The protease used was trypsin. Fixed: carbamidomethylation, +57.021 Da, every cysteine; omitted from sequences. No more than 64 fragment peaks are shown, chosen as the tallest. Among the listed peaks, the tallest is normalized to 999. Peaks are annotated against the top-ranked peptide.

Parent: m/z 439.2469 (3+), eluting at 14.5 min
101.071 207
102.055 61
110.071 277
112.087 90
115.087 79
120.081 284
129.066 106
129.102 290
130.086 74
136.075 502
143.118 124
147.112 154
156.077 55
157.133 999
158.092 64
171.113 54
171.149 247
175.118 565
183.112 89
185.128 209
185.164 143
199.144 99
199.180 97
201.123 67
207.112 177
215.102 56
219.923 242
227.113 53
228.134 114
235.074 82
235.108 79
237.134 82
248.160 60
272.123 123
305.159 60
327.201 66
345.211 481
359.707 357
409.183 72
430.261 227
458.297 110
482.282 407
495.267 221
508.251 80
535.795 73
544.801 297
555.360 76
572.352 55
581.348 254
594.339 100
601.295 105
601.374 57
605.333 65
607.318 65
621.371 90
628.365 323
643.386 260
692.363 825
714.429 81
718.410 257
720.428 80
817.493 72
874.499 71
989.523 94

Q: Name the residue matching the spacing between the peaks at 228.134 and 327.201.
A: The residue matching the gap of 99.067 is valine (V), residue mass 99.068.

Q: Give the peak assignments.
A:
  175.118 y1
  482.282 y4
  581.348 y5
  718.410 y6
  359.707 y6²⁺
  874.499 y8
  989.523 y9
  495.267 y9²⁺
  544.801 y10²⁺
  594.339 y11²⁺
  129.066 b2
  228.134 b3
  327.201 b4
  158.092 y1-NH3
  535.795 y10-H2O²⁺
  101.071 a2
  272.123 int(VDG)
  409.183 int(DGVH)
  110.071 Imm-H
  112.087 Imm-R-NH3

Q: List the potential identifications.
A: GAVVDGVHVHAVR
Reliability: confident, 99%